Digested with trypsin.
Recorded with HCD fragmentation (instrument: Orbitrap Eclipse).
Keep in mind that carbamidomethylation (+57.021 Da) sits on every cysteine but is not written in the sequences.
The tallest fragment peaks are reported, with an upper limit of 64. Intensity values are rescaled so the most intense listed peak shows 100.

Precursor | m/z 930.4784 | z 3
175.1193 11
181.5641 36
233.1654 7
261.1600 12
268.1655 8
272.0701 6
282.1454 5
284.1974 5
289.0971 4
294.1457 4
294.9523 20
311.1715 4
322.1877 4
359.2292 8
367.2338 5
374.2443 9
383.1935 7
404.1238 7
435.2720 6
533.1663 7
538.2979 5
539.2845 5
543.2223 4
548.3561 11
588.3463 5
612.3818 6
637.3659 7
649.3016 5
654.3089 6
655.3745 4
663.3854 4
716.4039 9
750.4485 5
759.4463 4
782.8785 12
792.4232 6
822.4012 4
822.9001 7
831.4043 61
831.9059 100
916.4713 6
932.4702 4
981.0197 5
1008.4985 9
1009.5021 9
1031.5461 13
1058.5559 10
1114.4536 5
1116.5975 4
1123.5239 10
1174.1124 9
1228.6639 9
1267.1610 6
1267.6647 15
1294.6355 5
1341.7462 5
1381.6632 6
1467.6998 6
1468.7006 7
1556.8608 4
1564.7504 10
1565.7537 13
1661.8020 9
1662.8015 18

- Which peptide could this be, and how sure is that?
  - IFLIDCPGIVPPSSK(+42.01)DSEEDILFR	very strong

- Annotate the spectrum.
  y1+ = 175.12 | y2+ = 322.19 | y3+ = 435.27 | y4+ = 548.36 | y5+ = 663.39 | y6+ = 792.42 | y8+ = 1008.50 | y9+ = 1123.52 | y12+ = 1467.70 | y13+ = 1564.75 | y13++ = 782.88 | y14+ = 1661.80 | y14++ = 831.40 | b2+ = 261.16 | b3+ = 374.24 | y14-H2O++ = 822.40 | a2+ = 233.17 | internal PGI = 268.17 | internal PPS = 282.15 | internal PGIV = 367.23 | internal PPSSK(+42.01) = 539.28 | internal PPSSK(+42.01)D = 654.31 | y14-H2O++ 13C = 822.90 | y14++ 13C = 831.91 | y8+ 13C = 1009.50 | y12+ 13C = 1468.70 | y13+ 13C = 1565.75